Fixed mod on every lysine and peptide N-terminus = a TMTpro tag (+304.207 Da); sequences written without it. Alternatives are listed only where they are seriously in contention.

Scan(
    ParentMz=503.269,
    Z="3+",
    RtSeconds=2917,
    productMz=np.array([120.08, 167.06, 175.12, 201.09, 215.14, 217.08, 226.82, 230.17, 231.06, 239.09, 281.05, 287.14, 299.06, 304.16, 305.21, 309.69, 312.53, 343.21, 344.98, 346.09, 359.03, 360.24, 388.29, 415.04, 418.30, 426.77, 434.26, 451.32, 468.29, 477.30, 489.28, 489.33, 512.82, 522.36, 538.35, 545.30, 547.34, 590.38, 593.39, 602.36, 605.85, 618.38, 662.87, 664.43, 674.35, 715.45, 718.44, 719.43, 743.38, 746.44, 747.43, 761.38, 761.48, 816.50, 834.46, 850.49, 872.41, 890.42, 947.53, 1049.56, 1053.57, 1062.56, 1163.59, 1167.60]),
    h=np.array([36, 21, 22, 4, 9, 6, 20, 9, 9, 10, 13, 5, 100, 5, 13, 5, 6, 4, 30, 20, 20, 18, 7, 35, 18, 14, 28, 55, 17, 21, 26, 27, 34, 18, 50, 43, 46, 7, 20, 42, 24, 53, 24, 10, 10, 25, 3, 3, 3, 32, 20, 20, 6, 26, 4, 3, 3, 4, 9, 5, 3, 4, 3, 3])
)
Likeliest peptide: ELAESEGAIER
How sure: 99%
Competing matches: none found
Mods: only the fixed ones; Calculated monoisotopic mass: 1506.7850 Da; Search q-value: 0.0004; Order not fixed by the main ion series: G7-I9
What each peak is: 175.12 y1; 287.14 y2-NH3; 304.16 y2; 305.21 tag ion; 434.26 b1; 545.30 y5; 547.34 b2; 590.38 a3; 618.38 b3; 674.35 y6; 761.38 y7; 834.46 b5; 872.41 y8-H2O; 890.42 y8

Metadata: Digestion of the proteins employed trypsin. The experiment used Orbitrap Fusion Lumos as its mass spectrometer.